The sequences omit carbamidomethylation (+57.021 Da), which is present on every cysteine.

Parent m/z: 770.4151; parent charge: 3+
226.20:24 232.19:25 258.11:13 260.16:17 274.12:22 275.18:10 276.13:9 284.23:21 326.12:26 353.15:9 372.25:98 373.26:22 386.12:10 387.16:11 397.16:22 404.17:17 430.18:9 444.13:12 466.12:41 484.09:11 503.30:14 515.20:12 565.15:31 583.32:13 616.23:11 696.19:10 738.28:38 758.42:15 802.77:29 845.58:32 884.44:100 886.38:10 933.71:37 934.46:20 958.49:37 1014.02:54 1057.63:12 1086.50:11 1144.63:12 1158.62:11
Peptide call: GLLCVYEGFLASLKGETVPQK - very high, 99%
Formula: C105H169N25O31S; Theoretical neutral mass: 2308.2137 Da; Cleavages seen: 9 of 20; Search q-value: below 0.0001; Protein: Protein YloV (yloV, O34751); Taxon: Bacillus subtilis; Stretches of unproven order: G1-L3, G8-A11, S12-L13, G15-V18, P19-K21
Interpreted peaks: y3 (372.25), y7 (758.42), y8 (886.38), y10 (1086.50), y14²⁺ (738.28), y15²⁺ (802.77), y16²⁺ (884.44), y17²⁺ (933.71), y18²⁺ (1014.02), b3 (284.23), b4 (444.13), y2-NH3 (258.11), y3+i (373.26)

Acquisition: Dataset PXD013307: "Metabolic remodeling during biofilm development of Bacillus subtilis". The biological material was derived from Bacillus subtilis subsp. subtilis NCIB 3610 = ATCC 6051 = DSM 10. Conditions of this sample: strain: NCIB 3610; material: pellicle biofilm cells; time: 32 h. Protein digestion was performed with trypsin. The method of fragmentation was HCD. MS2 resolution: low (0.5 m/z tolerance).